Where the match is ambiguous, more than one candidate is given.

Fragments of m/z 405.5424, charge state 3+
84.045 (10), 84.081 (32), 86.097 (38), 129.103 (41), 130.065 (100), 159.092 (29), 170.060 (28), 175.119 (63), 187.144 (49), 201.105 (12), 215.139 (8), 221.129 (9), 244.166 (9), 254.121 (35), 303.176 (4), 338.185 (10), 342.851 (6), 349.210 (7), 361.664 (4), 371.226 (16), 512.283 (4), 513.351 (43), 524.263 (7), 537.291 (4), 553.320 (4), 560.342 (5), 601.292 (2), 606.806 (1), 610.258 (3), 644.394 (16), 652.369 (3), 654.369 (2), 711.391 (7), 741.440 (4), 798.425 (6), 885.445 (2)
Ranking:
1. TLDSSGTQHLR (0.99)
PTMs: none
Calculated mass: 1213.6051 Da
Precursor error: +0.2 ppm
Intensity explained: 30%
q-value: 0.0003
Source protein: BUD13 homolog (Bud13, Q8R149)
Observed mass: 1213.605 Da
Peak labels: 84.05 is imm(Q-NH3) | 86.10 is imm(L/I) | 175.12 is y1 | 187.14 is a2 | 215.14 is b2 | 553.32 is y4 | 654.37 is y5 | 711.39 is y6 | 798.43 is y7

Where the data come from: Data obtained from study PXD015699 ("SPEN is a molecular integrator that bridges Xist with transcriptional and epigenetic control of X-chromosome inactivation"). Material from Mus musculus was analysed. Experimental condition: material: nuclear extract; extract: GFP-trap immunoprecipitate. Digestion of the proteins employed trypsin. The instrument was Q Exactive HF-X, and the fragmentation method was HCD.